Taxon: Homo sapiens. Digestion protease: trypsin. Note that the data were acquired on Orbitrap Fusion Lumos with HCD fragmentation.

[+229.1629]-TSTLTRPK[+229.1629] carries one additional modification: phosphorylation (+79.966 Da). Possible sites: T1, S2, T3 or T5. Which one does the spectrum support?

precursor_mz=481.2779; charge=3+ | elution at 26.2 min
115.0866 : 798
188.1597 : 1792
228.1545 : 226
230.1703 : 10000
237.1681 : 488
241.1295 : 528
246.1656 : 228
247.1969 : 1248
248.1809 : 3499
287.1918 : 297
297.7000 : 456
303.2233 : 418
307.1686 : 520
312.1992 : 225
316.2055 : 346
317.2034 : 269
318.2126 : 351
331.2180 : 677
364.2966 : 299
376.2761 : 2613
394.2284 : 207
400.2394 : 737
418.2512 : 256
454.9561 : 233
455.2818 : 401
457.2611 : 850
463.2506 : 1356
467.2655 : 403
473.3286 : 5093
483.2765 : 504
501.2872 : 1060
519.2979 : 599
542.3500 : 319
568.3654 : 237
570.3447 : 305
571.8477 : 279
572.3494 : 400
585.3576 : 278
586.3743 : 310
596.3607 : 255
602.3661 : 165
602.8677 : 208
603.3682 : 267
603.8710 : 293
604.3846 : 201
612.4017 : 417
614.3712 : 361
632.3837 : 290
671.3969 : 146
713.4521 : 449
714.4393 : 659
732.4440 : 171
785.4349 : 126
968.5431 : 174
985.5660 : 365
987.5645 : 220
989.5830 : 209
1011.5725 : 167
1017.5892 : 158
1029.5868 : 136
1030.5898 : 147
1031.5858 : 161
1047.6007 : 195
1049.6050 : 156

T5, not T3, is consistent with b3 at 519.2979 and b4 at 632.3837. T5 fits b2 at 418.2512, b3 at 519.2979 and b4 at 632.3837; the alternative, S2, fails to. Ion(s) b1 at 331.2180, b3 at 519.2979 and b4 at 632.3837: match for T5, no match for T1. It sits on T5: [+229.1629]-TSTLT[+79.9663]RPK[+229.1629].

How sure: fairly confident
Competing matches: [+229.1629]-TST[+79.9663]LTRPK[+229.1629] - doubtful
Peak assignments, assuming the first:
cleaved tag	230.1703
y2(2+)	237.1681
a1	303.2233
b1	331.2180
y1	376.2761
b2-H2O	400.2394
b2	418.2512
y2	473.3286
b3-H2O	501.2872
b3	519.2979
a4	604.3846
y3-NH3	612.4017
b4-H2O	614.3712
b4	632.3837